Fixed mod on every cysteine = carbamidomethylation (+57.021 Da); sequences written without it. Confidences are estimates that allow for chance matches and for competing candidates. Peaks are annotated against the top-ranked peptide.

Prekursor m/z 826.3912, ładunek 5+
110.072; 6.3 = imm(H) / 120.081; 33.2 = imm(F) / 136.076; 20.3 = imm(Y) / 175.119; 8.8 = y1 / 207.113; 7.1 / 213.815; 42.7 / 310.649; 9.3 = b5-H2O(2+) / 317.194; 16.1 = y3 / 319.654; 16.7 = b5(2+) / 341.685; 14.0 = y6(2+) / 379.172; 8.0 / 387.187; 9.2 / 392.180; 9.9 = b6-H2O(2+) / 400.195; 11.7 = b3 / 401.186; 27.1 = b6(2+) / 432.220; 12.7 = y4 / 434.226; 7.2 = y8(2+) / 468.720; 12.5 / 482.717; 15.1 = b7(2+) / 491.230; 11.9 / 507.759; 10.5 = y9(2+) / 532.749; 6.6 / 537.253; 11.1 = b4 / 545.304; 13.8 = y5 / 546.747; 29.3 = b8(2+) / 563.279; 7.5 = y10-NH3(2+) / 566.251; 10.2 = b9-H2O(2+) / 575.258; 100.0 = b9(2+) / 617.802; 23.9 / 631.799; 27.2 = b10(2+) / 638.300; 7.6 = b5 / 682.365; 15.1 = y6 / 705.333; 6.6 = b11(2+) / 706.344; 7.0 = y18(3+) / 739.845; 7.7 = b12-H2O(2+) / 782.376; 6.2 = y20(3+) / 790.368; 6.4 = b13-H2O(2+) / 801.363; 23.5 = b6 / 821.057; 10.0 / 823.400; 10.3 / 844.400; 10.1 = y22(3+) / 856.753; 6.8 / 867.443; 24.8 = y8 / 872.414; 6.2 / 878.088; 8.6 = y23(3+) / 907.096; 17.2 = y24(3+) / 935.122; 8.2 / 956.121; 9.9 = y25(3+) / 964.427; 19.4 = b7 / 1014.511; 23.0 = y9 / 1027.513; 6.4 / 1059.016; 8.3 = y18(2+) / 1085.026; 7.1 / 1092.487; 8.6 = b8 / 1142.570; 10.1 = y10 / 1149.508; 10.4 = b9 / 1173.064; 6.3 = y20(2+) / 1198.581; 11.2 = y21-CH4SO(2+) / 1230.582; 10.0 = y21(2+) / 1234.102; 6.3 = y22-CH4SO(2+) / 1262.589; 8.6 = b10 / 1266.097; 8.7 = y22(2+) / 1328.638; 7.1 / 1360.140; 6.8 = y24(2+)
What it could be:
- RQDHTYYQGLFSTADLDSM(+15.99)LRNEEVQFGQHLDAAR | firm
PTMs: oxidation on M19; Formula: C177H267N53O60S; Calculated mass: 4126.9192 Da; Precursor mass error: +0.1 ppm; Intensity explained: 79%; Cleavages seen: 22 of 34; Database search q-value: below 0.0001

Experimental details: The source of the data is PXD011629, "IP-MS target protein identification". Conditions of this sample: material: SDS-PAGE gel band of immunoprecipitate; treatment: immunoprecipitation with monoclonal antibody; extract: antibody pull-down, in-gel digest. Enzyme used for proteolysis: trypsin. Fragmentation was carried out by HCD.